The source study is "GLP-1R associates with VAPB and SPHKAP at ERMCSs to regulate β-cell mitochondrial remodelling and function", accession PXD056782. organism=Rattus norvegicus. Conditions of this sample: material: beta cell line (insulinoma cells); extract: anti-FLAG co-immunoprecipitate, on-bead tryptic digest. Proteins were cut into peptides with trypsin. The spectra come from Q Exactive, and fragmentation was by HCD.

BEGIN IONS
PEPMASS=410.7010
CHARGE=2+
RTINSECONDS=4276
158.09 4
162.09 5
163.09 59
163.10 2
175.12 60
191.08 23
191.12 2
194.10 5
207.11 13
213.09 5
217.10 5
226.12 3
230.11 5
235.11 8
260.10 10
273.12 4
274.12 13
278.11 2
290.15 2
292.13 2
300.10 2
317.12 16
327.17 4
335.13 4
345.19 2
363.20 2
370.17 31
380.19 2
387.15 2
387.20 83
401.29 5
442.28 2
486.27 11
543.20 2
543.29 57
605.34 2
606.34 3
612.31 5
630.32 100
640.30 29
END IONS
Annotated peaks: y1-NH3 158.09; y1 175.12; internal PD 213.09; b2-H2O 260.10; y2-NH3 273.12; b2 278.11; y2 290.15; b3-H2O 317.12; b3 335.13; y3-NH3 370.17; y3 387.20; y4 486.27; y5 543.29; y6-NH3 640.30
Proposed peptides: {"YNGVPDR": "99%"}
Mods: none | Matched intensity: 53% | Bonds covered: 5 of 6 | Protein: Ig-like domain-containing protein (AABR07060872.1, F1LTN6) | Residues: 55-61 | Measured neutral mass: 819.387 Da